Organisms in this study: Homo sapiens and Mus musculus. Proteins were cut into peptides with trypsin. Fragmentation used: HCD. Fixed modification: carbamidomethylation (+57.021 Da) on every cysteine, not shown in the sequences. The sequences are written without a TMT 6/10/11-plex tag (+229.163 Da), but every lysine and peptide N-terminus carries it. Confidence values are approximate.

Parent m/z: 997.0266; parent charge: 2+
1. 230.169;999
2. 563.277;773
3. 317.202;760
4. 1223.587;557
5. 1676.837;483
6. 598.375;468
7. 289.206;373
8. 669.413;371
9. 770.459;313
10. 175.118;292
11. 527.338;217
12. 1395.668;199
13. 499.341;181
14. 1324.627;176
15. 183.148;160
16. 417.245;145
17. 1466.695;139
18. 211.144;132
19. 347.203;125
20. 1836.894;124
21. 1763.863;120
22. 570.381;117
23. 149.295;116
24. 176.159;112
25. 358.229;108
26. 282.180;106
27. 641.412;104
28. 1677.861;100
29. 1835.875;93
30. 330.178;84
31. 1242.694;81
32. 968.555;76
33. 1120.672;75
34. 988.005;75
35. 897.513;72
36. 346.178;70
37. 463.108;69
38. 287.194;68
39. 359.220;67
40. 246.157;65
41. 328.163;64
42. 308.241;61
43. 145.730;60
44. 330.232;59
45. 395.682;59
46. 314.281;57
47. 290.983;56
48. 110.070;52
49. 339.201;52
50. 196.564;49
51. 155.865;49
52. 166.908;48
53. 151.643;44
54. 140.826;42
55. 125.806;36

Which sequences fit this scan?
#1 SPLAATPTFVTDSETAR (prob. 99%)

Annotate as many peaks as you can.
y1 +R = 175.118, y2 +A = 246.157, y3 +T = 347.203, y5 +SE = 563.277, y11 = 1223.587, y12 +T = 1324.627, y13 +A = 1395.668, y14 +A = 1466.695, y16 +PL = 1676.837, b1 +S = 317.202, b3 +PL = 527.338, b4 +A = 598.375, b5 +A = 669.413, b6 +T = 770.459, b8 +PT = 968.555, y3-NH3 = 330.178, a1 = 289.206, a3 = 499.341, a4 = 570.381, a5 = 641.412, p-H2O^2 = 988.005, int. PL-CO = 183.148, int. PL = 211.144, int. PLA = 282.180, int. PTF-H2O = 328.163, int. PTF = 346.178, whole tag = 230.169

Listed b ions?
b1, b3, b4, b5, b6 and b8.

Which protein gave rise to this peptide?
Nuclear receptor subfamily 2 group C member 1 (Nr2c1, Q505F1, Mus musculus), residues 203 to 219.